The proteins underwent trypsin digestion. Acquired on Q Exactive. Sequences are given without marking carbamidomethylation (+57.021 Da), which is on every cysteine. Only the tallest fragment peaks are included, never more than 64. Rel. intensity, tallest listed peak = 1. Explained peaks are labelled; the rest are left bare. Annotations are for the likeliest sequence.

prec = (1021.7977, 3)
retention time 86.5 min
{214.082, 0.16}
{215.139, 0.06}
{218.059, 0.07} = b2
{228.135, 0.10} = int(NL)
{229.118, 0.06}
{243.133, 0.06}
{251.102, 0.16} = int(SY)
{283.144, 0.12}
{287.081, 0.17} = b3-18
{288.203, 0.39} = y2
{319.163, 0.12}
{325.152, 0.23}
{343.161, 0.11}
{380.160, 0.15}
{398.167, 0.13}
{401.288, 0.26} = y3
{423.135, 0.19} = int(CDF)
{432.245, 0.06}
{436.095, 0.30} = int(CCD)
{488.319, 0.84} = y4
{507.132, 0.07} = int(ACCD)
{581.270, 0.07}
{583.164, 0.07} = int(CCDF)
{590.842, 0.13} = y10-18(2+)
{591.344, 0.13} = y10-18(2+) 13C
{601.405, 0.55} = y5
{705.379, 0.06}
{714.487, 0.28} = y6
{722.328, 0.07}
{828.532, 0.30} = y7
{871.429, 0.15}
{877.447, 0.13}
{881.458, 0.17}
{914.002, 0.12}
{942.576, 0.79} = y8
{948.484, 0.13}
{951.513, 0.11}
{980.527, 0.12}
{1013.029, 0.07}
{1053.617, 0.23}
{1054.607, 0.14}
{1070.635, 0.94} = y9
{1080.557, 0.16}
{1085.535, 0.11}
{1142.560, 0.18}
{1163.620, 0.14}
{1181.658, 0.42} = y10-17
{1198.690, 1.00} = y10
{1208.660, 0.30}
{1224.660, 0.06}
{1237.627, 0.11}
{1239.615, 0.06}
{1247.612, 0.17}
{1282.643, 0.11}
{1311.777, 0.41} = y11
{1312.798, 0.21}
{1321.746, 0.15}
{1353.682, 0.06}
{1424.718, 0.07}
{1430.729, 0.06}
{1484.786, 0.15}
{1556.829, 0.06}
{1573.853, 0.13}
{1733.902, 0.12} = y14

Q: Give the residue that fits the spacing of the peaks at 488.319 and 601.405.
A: The gap comes to 113.086. The residue that fits is leucine or isoleucine (L/I), residue mass 113.084.

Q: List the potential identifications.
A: GCSYFYSYAACCDFLQQNNLLSIIR
How sure: secure
Apparently also in the isolation window: TDLSAAYIKEFVSSVLDGK [z=2] - y3 (319.163); y4 (432.245); y7 (705.379); y9 (951.513); y10 (1080.557); y11 (1208.660); y12 (1321.746)